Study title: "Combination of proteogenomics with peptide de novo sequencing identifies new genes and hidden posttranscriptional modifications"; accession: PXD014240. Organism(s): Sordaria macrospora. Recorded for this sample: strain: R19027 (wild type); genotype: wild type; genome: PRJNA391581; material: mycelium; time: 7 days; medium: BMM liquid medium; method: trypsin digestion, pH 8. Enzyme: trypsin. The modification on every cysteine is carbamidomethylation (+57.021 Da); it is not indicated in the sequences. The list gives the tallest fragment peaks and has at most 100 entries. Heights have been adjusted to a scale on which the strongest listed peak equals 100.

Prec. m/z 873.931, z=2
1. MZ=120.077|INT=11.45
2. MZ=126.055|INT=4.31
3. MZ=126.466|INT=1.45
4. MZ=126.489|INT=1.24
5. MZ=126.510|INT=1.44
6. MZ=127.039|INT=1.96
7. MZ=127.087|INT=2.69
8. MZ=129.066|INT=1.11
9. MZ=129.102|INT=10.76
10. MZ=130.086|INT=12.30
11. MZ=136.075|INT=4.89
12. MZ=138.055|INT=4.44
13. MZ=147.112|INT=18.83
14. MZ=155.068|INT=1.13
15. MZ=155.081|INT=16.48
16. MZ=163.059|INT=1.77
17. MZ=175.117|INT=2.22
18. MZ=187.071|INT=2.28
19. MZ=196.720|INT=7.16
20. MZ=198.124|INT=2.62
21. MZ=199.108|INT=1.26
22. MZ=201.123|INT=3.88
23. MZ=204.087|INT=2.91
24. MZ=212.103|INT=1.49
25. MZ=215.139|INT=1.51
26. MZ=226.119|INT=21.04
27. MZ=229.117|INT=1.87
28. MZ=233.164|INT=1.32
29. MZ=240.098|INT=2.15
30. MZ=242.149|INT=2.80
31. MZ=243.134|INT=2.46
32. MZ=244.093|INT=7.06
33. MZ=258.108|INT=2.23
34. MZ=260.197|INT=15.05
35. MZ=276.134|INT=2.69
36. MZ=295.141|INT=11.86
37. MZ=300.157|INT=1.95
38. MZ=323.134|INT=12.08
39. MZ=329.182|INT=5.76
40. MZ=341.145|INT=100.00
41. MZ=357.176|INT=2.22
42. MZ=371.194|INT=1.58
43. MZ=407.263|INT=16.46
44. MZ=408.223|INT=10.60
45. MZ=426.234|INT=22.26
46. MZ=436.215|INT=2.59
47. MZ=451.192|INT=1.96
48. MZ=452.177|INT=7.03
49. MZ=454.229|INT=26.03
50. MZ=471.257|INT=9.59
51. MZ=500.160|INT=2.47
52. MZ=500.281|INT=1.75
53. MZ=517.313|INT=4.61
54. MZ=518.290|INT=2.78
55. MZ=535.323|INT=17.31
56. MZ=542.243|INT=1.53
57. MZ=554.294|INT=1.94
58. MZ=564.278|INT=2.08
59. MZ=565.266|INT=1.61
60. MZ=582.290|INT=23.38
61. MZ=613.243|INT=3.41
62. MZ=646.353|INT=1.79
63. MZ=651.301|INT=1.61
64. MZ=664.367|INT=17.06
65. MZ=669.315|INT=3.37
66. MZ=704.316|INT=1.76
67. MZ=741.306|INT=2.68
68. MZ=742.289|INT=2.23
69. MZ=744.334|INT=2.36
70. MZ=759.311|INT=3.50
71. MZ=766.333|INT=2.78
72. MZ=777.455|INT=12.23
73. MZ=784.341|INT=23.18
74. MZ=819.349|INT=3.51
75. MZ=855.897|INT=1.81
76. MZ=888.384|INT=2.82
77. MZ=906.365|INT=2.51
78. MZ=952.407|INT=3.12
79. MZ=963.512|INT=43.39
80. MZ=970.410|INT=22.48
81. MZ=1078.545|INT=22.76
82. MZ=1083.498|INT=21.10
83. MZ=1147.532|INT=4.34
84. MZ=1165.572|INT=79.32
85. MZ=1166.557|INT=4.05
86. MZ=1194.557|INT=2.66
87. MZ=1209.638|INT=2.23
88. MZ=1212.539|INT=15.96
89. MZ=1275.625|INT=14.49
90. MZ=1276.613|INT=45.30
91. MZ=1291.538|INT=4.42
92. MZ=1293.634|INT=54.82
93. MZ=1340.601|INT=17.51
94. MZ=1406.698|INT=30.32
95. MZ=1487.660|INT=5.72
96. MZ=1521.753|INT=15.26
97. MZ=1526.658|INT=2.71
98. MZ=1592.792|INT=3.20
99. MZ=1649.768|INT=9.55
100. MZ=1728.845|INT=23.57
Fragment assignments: 147.112 [y1]; 260.197 [y2]; 407.263 [y3]; 535.323 [y4]; 664.367 [y5]; 777.455 [y6]; 963.512 [y8]; 1078.545 [y9]; 1165.572 [y10]; 1293.634 [y11]; 1406.698 [y12]; 1521.753 [y13]; 1592.792 [y14]; 155.081 [b2]; 226.119 [b3]; 341.145 [b4]; 454.229 [b5]; 582.290 [b6]; 669.315 [b7]; 784.341 [b8]; 970.410 [b10]; 1083.498 [b11]; 1212.539 [b12]; 1340.601 [b13]; 1487.660 [b14]; 129.102 [y1-H2O]; 130.086 [y1-NH3]; 517.313 [y4-H2O]; 518.290 [y4-NH3]; 646.353 [y5-H2O]; 1275.625 [y11-H2O]; 1276.613 [y11-NH3]; 323.134 [b4-H2O]; 436.215 [b5-H2O]; 564.278 [b6-H2O]; 565.266 [b6-NH3]; 651.301 [b7-H2O]; 766.333 [b8-H2O]; 952.407 [b10-H2O]; 127.087 [a2]; 198.124 [a3]; 426.234 [a5]; 554.294 [a6]; 129.066 [internal-GA]; 187.071 [internal-AD]; 201.123 [internal-DI-CO]; 215.139 [internal-EI-CO]; 229.117 [internal-DI]; 240.098 [internal-EQ-H2O]; 242.149 [internal-IQ]; 243.134 [internal-EI]; 244.093 [internal-GAD]; 258.108 [internal-EQ]; 276.134 [internal-QF]; 300.157 [internal-ADI]; 329.182 [internal-IQS]; 357.176 [internal-DIQ]; 371.194 [internal-IEQ]
Rank 1: PGADIQSDGEIEQFIK
Certainty: 99%
Mods: none
Calculated monoisotopic mass: 1745.8472 Da
Share of listed intensity explained: 82%
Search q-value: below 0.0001
Precursor neutral mass: 1745.847 Da
Order not fixed by the main ion series: P1-G2, G9-E10